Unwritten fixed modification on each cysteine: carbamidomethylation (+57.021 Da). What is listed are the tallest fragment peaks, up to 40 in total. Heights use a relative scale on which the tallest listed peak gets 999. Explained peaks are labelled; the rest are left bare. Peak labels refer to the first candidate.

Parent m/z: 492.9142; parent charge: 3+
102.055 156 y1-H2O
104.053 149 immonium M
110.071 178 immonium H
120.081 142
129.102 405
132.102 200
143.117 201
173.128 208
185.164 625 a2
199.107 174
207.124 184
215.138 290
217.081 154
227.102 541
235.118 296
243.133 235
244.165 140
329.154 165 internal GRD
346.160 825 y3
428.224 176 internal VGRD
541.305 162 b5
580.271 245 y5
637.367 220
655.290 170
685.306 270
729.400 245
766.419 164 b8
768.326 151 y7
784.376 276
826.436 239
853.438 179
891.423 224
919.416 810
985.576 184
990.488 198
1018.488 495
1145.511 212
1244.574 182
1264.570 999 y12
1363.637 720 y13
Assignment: IVGRDPAGMPHPET
Assignment confidence: 0.99
Chemical formula: C63H101N19O20S; Intensity explained: 40%; Bond coverage: 7 of 13

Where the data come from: organism=Mus musculus. Was there a digestion step? No, the peptides were measured without protease treatment. The mass spectrometer used for acquisition was Q Exactive.